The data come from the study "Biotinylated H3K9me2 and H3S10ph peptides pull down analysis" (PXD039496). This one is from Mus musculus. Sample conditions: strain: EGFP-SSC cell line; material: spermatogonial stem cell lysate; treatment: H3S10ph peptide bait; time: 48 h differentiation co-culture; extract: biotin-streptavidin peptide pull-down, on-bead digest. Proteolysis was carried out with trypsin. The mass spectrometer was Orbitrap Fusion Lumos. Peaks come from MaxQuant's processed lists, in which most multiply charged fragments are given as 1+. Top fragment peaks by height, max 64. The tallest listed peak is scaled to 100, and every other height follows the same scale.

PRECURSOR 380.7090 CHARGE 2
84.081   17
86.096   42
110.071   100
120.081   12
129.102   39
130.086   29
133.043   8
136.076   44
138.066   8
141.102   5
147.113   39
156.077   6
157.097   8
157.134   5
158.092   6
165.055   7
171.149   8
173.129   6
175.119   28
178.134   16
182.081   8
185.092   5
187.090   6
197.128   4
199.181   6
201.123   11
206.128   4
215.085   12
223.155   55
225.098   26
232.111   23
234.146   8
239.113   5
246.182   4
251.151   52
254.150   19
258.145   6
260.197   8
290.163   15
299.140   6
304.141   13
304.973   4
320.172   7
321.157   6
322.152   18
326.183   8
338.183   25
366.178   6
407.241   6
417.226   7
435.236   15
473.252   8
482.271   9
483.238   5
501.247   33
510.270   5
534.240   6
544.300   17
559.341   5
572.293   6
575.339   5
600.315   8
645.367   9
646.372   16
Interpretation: unidentified
Precursor neutral mass: 759.403 Da